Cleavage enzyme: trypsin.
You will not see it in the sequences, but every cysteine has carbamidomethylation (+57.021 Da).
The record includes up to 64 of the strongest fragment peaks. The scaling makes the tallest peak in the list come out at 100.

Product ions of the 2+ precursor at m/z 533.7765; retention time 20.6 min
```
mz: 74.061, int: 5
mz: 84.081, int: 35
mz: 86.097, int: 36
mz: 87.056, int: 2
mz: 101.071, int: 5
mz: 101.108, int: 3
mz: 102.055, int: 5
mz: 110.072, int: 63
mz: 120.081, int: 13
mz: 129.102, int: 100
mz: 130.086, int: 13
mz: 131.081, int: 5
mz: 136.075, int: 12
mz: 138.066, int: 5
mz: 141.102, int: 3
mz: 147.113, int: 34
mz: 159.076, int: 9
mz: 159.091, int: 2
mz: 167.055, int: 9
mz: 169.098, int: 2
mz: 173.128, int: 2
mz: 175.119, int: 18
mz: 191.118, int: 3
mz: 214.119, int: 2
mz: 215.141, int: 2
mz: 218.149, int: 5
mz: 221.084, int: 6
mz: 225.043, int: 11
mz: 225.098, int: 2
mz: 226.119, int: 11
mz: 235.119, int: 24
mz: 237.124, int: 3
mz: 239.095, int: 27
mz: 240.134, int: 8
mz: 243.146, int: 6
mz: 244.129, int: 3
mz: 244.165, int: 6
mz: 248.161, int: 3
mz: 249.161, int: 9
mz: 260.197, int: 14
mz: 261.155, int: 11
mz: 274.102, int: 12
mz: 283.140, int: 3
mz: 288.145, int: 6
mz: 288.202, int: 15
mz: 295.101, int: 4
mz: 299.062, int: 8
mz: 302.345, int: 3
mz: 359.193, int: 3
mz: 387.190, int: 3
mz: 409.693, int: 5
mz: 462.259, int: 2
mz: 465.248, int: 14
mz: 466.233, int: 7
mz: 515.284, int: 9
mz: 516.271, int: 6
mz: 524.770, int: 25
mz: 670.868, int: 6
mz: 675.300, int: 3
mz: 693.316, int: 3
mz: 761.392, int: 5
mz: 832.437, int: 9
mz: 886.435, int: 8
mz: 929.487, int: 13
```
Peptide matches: {"HPANLCLNK": "50%", "HPANICLNK": "50%"}
Mass alone cannot separate the I and L versions.
Peak identities under the best match: 84.081 [imm. K-NH3], 86.097 [imm. L/I], 87.056 [imm. N], 101.108 [imm. K], 110.072 [imm. H], 129.102 [y(1)-H2O], 130.086 [y(1)-NH3], 147.113 [y(1)], 235.119 [b(2)], 243.146 [y(2)-H2O], 244.129 [y(2)-NH3], 261.155 [y(2)], 283.140 [internal PAN], 288.145 [b(3)-H2O], 465.248 [y(8)^2], 524.770 [p-H2O^2], 675.300 [b(6)-H2O], 693.316 [b(6)], 761.392 [y(6)], 832.437 [y(7)], 929.487 [y(8)]